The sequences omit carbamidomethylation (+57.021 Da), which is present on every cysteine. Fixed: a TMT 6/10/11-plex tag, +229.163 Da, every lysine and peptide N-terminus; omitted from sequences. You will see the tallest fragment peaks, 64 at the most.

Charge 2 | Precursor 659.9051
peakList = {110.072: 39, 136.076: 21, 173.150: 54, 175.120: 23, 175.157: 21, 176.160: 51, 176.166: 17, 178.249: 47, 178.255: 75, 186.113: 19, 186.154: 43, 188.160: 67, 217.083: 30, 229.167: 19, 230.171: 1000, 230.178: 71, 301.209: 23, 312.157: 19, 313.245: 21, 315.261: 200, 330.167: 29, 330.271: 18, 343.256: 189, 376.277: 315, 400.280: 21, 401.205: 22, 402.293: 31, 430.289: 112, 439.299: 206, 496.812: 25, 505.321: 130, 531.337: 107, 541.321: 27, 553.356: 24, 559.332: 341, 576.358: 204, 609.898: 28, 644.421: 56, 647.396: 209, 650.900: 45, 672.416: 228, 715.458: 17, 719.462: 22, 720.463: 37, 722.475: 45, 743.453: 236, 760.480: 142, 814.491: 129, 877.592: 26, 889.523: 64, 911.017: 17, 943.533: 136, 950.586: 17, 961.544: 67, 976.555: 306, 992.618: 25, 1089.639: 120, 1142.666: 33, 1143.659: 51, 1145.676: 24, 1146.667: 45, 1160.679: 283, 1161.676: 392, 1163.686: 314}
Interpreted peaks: {"376.277": "y1 +K", "505.321": "y2 +E", "576.358": "y3 +A", "647.396": "y4 +A", "760.480": "y5 +L", "889.523": "y6 +E", "430.289": "b2 +SI", "559.332": "b3 +E", "672.416": "b4 +L", "743.453": "b5 +A", "814.491": "b6 +A", "943.533": "b7 +E", "541.321": "b3-H2O", "402.293": "a2", "531.337": "a3", "644.421": "a4", "715.458": "a5", "650.900": "parent-H2O++", "230.171": "intact tag"}
Shortlist: {"SIELAAEK": "possible, 40%", "SIELAEAK": "unlikely, 20%", "ISELAEAK": "unlikely, 15%", "something else": "unlikely, 25%"}
These differ by one swap of neighbours.
Precursor neutral mass: 1317.796 Da

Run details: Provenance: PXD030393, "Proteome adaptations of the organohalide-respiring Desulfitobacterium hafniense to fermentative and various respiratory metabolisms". Biological source: Desulfitobacterium hafniense DCB-2. Recorded for this sample: strain: DCB-2; material: cells; extract: OFF-Gel peptide fraction; fraction: 02. The digest was prepared with trypsin. How were the spectra acquired? On Orbitrap Fusion Lumos, using HCD.